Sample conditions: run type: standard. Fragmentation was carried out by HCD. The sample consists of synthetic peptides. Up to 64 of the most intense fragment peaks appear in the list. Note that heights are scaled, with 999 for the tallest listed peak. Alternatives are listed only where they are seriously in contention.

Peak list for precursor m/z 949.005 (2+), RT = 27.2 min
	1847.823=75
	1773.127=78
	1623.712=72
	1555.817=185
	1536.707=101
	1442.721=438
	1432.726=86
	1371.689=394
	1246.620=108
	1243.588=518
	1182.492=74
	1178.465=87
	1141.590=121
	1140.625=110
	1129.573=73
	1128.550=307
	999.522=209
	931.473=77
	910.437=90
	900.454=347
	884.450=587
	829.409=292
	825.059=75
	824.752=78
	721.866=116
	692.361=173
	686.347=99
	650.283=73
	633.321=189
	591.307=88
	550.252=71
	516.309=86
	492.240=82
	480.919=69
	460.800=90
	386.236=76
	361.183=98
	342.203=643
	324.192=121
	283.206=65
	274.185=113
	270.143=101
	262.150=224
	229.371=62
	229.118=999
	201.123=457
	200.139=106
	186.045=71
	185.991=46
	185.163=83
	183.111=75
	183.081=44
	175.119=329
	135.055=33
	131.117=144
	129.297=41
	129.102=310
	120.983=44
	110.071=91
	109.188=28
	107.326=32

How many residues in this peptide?
17 residues.

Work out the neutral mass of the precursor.
The neutral mass is 1895.995 Da, from (m/z − 1.00728) × 2.

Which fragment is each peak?
m/z 175.119: y1 +R
m/z 262.150: y2 +S
m/z 492.240: y4 +TE
m/z 591.307: y5 +V
m/z 692.361: y6 +T
m/z 829.409: y7 +H
m/z 900.454: y8 +A
m/z 999.522: y9 +V
m/z 1128.550: y10 +E
m/z 1243.588: y11 +D
m/z 1371.689: y12 +K
m/z 686.347: y12++
m/z 1442.721: y13 +A
m/z 721.866: y13++
m/z 1555.817: y14 +I
m/z 229.118: b2 +EV
m/z 342.203: b3 +I
m/z 324.192: b3-H2O
m/z 201.123: a2
m/z 200.139: int(AK)
m/z 110.071: imm(H)

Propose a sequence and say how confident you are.
EVIIAKDEVAHTVTESR (prob. 0.99)

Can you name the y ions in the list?
y1, y2, y4, y5, y6, y7, y8, y9, y10, y11, y12, y13 and y14.

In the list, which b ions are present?
b2 and b3.